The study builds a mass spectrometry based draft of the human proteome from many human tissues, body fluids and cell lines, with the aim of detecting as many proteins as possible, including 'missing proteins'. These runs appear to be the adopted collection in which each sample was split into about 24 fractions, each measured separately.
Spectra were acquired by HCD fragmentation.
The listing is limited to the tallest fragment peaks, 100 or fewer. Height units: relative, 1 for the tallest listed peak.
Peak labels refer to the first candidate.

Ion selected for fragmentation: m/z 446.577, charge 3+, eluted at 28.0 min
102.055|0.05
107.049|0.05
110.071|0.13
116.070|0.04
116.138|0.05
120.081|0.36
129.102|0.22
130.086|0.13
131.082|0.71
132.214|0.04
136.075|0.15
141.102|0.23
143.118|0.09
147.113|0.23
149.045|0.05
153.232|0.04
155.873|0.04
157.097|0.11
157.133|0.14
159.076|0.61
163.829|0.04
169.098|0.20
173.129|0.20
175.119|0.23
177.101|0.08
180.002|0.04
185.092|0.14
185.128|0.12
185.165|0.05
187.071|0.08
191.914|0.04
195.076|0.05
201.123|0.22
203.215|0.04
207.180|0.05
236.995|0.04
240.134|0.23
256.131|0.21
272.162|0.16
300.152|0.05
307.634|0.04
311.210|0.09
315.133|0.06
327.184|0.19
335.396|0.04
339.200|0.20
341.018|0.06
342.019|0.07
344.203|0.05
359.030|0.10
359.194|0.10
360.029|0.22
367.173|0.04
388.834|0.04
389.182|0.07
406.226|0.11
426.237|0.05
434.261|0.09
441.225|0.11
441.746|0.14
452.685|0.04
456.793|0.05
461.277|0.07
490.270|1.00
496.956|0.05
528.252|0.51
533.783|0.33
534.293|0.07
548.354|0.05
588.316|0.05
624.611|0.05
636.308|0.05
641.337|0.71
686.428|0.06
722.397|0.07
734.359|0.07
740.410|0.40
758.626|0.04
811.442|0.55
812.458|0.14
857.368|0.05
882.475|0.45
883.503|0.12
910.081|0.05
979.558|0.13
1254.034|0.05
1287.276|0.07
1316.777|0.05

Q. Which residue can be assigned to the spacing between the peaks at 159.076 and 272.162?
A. The gap amounts to 113.086; the matching residue is leucine or isoleucine (L/I) at residue mass 113.084.

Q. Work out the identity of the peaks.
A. {"y_1 +R": 175.119, "y_3 +HE": 441.225, "y_4 +S": 528.252, "y_5 +I": 641.337, "y_6 +V": 740.410, "y_7 +A": 811.442, "y_7++": 406.226, "y_8 +A": 882.475, "y_8++": 441.746, "y_9++ +P": 490.270, "y_10++ +S": 533.783, "b_2 +SA": 159.076, "b_3 +L": 272.162, "b_4 +S": 359.194, "y_6-H2O": 722.397, "a_2": 131.082, "internal PA-CO": 141.102, "internal SP-CO": 157.097, "internal AL-CO": 157.133, "internal PA": 169.098, "internal LS-CO": 173.129, "internal SP": 185.092, "internal AL": 185.128, "internal LS": 201.123, "internal PAA": 240.134, "internal SPA": 256.131, "internal PAAV": 339.200, "E immonium": 102.055, "H immonium": 110.071}

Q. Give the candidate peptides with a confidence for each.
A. SALSPAAVISHER
How sure: firm

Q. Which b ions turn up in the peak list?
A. b2, b3 and b4.

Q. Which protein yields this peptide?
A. Thyroglobulin (TG, P01266), residues 2416 to 2428.

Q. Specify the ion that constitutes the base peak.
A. m/z 490.270: y_9++, the last 9 residues (PAAVISHER), charge 2+.